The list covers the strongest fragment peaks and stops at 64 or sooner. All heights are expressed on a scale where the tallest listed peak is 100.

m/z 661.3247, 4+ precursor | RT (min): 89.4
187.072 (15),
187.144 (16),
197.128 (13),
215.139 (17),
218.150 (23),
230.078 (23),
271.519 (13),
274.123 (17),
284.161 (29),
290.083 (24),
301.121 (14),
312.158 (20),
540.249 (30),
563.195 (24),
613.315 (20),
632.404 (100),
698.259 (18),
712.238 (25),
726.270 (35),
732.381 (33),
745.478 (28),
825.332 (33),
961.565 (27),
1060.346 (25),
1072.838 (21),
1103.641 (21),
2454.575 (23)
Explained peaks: 218.150 is y(2) +AK | 632.404 is y(6) | 745.478 is y(7) +I | 961.565 is y(9) +DT | 1103.641 is y(11) +AA | 274.123 is b(2) +IC[Carbamidomethyl] | 563.195 is b(4) +EC[Carbamidomethyl] | 726.270 is b(5) +Y | 825.332 is b(6) +V | 187.072 is AD internal | 187.144 is LT-CO internal | 197.128 is LT-H2O internal | 215.139 is LT internal | 230.078 is DN internal | 290.083 is C[Carbamidomethyl]E internal
Top hit: IC[Carbamidomethyl]EC[Carbamidomethyl]YVLTDNAEAAADTITSLIAK
Match confidence: very likely
Elemental formula: C112H184N28O41S2
Theoretical neutral mass: 2641.2615 Da
Bond coverage: 9 of 23
Observed mass: 2641.270 Da

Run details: Digest: trypsin. The method of fragmentation was HCD.